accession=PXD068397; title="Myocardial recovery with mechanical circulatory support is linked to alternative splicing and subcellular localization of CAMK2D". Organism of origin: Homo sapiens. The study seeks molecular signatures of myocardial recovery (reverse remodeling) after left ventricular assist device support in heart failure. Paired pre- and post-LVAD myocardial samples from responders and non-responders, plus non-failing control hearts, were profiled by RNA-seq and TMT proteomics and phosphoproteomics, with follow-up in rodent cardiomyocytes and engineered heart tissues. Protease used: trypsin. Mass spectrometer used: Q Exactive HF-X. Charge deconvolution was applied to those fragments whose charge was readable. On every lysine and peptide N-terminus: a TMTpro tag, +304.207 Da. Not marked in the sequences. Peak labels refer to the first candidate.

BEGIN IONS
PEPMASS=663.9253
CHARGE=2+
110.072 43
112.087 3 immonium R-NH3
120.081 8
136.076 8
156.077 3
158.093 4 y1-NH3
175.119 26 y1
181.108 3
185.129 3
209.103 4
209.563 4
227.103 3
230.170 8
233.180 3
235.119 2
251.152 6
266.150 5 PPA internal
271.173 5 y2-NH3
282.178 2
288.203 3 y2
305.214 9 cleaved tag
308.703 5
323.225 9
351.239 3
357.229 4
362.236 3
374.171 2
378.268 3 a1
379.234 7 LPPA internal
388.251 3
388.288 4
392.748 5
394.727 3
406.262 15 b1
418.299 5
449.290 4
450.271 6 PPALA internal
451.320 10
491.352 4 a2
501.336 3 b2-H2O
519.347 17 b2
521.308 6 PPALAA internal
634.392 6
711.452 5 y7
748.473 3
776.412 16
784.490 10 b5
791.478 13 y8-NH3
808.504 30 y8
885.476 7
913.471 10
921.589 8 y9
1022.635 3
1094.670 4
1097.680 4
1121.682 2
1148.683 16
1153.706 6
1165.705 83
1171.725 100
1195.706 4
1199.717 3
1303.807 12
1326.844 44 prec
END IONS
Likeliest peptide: TLPPALAALR [secure, 99%]
Mods: only the fixed ones
Monoisotopic mass: 1325.8356 Da
Error: +0.4 ppm
Bonds covered: 6 of 9
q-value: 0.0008
Protein: Geranylgeranyl transferase type-2 subunit alpha (RABGGTA, Q92696)
Location: 477-486
Residues the ladder does not order: P4-A5, L6-A8